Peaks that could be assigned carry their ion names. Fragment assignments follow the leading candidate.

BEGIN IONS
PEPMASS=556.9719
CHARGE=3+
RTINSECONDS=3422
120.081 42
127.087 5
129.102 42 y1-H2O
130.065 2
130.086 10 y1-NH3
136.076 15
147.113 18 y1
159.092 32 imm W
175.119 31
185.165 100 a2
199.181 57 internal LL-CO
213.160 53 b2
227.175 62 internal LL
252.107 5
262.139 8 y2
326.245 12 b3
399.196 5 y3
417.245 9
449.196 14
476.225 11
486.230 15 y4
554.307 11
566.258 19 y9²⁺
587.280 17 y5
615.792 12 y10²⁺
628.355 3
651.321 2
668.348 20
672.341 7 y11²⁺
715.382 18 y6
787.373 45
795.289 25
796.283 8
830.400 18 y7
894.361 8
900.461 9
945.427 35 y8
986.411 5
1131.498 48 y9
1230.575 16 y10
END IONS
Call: VLLLVWDDKTSHDK
Reliability: secure
Monoisotopic mass: 1667.8883 Da
Mass error: +3.4 ppm
Share of listed intensity explained: 69%
Bond coverage: 12 of 13
Observed mass: 1667.894 Da
Order taken from the database: V1-L2

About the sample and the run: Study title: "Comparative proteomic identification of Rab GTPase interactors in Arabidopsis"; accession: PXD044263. This one is from Arabidopsis thaliana. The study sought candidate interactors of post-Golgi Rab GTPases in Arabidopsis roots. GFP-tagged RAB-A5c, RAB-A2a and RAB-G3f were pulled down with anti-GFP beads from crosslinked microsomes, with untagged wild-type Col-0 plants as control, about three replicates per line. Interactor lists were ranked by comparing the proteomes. Peptides were generated by digestion with trypsin. Acquisition instrument: Q Exactive.